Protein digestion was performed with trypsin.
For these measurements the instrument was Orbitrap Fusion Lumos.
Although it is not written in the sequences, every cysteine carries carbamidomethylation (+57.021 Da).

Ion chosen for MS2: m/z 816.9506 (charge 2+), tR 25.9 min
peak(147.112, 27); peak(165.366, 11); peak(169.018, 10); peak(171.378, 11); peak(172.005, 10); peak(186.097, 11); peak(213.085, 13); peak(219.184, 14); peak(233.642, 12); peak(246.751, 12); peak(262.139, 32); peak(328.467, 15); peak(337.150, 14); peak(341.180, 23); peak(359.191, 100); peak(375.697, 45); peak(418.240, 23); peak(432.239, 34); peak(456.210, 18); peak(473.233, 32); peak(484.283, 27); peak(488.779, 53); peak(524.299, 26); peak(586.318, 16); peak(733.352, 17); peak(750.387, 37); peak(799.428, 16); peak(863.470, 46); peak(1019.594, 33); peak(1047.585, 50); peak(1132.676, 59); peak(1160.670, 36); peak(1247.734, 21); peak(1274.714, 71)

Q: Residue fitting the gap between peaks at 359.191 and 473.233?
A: Difference 114.042, in line with asparagine (N) (residue mass 114.043).

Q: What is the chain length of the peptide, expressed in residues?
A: Number of residues: 14.

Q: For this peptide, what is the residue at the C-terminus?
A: K, that is, lysine.

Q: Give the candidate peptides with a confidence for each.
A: VIRDHEIIAINPDK - 99%

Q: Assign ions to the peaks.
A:
y1 147.112
y2 262.139
y3 359.191
y4 473.233
y5 586.318
b4 484.283
b6 750.387
b7 863.470
b7++ 432.239
b8++ 488.779
b9 1047.585
b9++ 524.299
b10 1160.670
b11 1274.714
y3-H2O 341.180
y4-NH3 456.210
a9 1019.594
a10 1132.676
int PD 213.085

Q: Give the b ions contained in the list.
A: b4, b6, b7, b8, b9, b10 and b11.

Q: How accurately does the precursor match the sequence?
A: The deviation from the calculated m/z of 816.9570 is -7.9 ppm.

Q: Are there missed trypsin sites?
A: 1, after R3.